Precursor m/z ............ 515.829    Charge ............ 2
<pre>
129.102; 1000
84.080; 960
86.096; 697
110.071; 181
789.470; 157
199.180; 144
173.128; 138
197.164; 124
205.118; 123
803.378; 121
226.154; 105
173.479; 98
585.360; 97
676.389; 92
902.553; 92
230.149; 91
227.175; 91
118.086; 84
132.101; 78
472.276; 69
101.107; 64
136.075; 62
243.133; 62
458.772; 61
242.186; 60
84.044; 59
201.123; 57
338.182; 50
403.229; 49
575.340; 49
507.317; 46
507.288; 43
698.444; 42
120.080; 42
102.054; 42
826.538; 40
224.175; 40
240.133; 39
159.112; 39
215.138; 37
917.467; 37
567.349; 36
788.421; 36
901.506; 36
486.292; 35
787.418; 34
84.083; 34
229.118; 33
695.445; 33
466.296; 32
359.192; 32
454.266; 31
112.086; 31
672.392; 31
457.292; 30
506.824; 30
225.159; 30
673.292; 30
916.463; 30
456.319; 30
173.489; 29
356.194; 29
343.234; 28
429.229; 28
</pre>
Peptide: KLLTKELSV - high, 98%
Chemical formula: C47H87N11O14; Theoretical neutral mass: 1029.6434 Da; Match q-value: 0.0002; Protein: CCAAT/enhancer-binding protein gamma (CEBPG, P53567); Residues: 109-117; Measured neutral mass: 1029.643 Da; Order not shown by the fragments: K5-L7
Peaks accounted for: {"imm(K-NH3)": 84.080, "imm(L/I)": 86.096, "y7": 789.470, "y2": 205.118, "y6": 676.389, "y8": 902.553, "y1": 118.086, "int(LTKE)": 472.276, "a1": 101.107, "b2": 242.186, "imm(E-H2O)": 84.044, "y5": 575.340, "precursor-NH3 2+": 507.317, "imm(E)": 102.054, "b7": 826.538, "b2-H2O": 224.175, "b6-H2O": 695.445, "int(TKE)": 359.192, "b8 2+": 457.292, "precursor-H2O 2+": 506.824, "b2-NH3": 225.159, "b4": 456.319, "int(LTK)": 343.234}

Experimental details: Organism of origin: Homo sapiens. Experimental condition: run type: fraction series; strain: SK-N-MC expressing HLA-A*02:01; material: cells; health: Ewing sarcoma; treatment: interferon gamma; dose: 100 IU/mL; time: 24 h; extract: HLA class I peptides (bb7.2 immunoprecipitation); fraction: 9. Protease: none. Spectra from Orbitrap Fusion, fragmentation method HCD.